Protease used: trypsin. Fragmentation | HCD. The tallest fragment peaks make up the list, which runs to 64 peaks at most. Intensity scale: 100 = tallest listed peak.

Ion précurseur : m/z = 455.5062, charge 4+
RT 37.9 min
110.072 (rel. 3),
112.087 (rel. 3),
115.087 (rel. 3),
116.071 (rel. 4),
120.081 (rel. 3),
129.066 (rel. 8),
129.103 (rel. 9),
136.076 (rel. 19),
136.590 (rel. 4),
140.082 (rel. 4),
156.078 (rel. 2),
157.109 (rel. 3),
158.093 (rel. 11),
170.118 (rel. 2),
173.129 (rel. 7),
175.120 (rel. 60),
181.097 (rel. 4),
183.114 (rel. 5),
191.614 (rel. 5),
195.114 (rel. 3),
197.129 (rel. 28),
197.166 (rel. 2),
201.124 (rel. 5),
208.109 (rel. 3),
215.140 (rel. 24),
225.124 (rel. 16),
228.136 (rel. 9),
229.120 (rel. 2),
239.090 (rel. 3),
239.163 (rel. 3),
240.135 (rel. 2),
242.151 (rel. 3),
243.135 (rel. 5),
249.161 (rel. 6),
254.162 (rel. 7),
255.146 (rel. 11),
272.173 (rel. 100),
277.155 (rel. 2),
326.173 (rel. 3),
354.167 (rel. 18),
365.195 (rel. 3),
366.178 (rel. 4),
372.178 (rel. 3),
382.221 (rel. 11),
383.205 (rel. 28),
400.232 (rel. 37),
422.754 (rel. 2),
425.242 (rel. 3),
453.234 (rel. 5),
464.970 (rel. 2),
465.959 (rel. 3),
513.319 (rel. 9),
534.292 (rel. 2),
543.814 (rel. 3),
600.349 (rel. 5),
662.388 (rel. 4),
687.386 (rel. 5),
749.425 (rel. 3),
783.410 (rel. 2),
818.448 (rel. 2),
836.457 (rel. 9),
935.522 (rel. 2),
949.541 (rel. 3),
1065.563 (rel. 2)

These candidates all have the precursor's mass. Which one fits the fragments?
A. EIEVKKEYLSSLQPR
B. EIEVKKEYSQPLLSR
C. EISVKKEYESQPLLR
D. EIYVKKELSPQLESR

Answer: A

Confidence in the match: firm
Ion assignments: y2 at 272.173 | y1 at 175.120 | y3 at 400.232 | y3-NH3 at 383.205 | a2 at 215.140 | Y immonium at 136.076 | b3-H2O at 354.167 | b2-H2O at 225.124 | y3-H2O at 382.221 | y2-NH3 at 255.146 | y1-NH3 at 158.093 | y4 at 513.319 | y2-H2O at 254.162 | internal LS-CO at 173.129 | internal YL-CO at 249.161 | y6 at 687.386 | y5 at 600.349 | b4-H2O at 453.234 | internal LS-H2O at 183.114 | internal LS at 201.124 | b2 at 243.135 | y2 2+ at 136.590 | R-NH3 immonium at 112.087 | internal LQ at 242.151 | b3 at 372.178 | y1-H2O at 157.109 | internal KEYL at 534.292 | internal YL at 277.155 | internal EV at 229.120